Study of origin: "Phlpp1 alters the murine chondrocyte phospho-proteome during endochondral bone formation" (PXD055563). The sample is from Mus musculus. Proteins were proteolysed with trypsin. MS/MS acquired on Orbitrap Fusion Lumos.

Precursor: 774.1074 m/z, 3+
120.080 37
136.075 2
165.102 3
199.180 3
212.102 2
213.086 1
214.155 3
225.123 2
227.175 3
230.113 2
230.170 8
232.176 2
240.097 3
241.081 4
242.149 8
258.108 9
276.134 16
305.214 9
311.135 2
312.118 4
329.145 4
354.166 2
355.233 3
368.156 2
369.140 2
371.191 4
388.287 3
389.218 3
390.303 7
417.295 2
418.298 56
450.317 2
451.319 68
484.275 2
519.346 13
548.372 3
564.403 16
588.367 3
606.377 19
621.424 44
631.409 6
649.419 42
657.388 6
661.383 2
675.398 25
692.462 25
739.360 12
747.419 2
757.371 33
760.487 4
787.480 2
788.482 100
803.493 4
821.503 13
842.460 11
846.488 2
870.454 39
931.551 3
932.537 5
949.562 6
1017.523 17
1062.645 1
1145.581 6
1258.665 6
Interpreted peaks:
451.319 → y(1)
418.298 → b(1)
621.424 → y(3)
870.454 → b(5)
120.080 → F immonium
757.371 → b(4)
692.462 → y(4)
606.377 → b(3)
1017.523 → b(6)
564.403 → y(2)
276.134 → internal FQ
821.503 → y(5)
519.346 → b(2)
739.360 → b(4)-18
842.460 → a(5)
258.108 → internal QE
305.214 → tag ion
242.149 → internal QL
390.303 → a(1)
1145.581 → b(7)
949.562 → y(6)
1258.665 → b(8)
932.537 → y(6)-17
371.191 → internal LQE
329.145 → internal QEA
803.493 → y(5)-18
355.233 → internal QLL
199.180 → internal LL-28
240.097 → internal QE-18
389.218 → internal IFQ
588.367 → y(8)^2
931.551 → y(6)-18
227.175 → internal LL
214.155 → internal QL-28
230.113 → internal QE-28
311.135 → internal QEA-18
484.275 → internal LLQE
1062.645 → y(7)
Call: [TMTpro]-ITSC[Trioxidation]IFQLLQEAGIK[TMTpro] (high)
Modifications: a TMTpro tag on the N-terminus, trioxidation on C4 and a TMTpro tag on K15; Theoretical neutral mass: 2319.3005 Da; Error: -0.1 ppm; Intensity explained: 69%; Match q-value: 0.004; Source protein: Bifunctional phosphoribosylaminoimidazole carboxylase/phosphoribosylaminoimidazole succinocarboxamide synthetase (Paics, Q9DCL9)